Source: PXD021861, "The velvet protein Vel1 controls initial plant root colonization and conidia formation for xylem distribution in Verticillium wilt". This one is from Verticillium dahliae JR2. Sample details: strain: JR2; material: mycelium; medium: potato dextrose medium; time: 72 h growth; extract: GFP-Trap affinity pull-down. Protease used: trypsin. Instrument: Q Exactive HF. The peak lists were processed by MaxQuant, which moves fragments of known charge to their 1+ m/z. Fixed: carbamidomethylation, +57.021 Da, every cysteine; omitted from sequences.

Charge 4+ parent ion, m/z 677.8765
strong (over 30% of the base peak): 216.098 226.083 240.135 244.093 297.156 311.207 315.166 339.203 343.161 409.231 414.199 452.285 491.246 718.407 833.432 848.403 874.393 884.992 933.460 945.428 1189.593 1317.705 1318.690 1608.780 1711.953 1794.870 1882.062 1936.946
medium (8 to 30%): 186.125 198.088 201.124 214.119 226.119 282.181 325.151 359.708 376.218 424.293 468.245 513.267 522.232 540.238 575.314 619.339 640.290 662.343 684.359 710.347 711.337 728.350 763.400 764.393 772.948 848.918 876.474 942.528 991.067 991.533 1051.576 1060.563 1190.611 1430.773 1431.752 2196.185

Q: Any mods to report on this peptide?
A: No modifications to list.

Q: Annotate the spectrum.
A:
376.218 → y3+ +QTK
491.246 → y4+ +D
619.339 → y5+ +K
718.407 → y6+ +V
359.708 → y6++
833.432 → y7+ +D
1060.563 → y9+ +NI
1189.593 → y10+ +E
1317.705 → y11+ +K
1430.773 → y12+ +I
1711.953 → y15+ +PAL
884.992 → y16++ +G
1882.062 → y17+ +I
991.067 → y18++ +V
2196.185 → y20+ +NT
414.199 → b4+
513.267 → b5+ +V
728.350 → b7+ +NT
876.474 → y16-NH3++
710.347 → b7-H2O+
711.337 → b7-NH3+
226.119 → int(GPA)
282.181 → int(PAL)
297.156 → int(VNT-H2O)
315.166 → int(VNT)
325.151 → int(VEN-H2O)
339.203 → int(IGPA)
343.161 → int(VEN)

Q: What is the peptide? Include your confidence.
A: AVENVNTVIGPALIKENIDVKDQTK, firm, 99%

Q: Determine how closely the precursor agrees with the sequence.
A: Computed m/z 677.8762, giving +0.5 ppm error.

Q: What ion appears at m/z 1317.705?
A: Peak m/z 1317.705 -> y11+: the last 11 residues (KENIDVKDQTK), charge 1+.

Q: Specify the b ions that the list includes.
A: b4, b5 and b7.

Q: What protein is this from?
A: Enolase (BJF96_g7533, A0A2J8FR21), residues 65 to 89.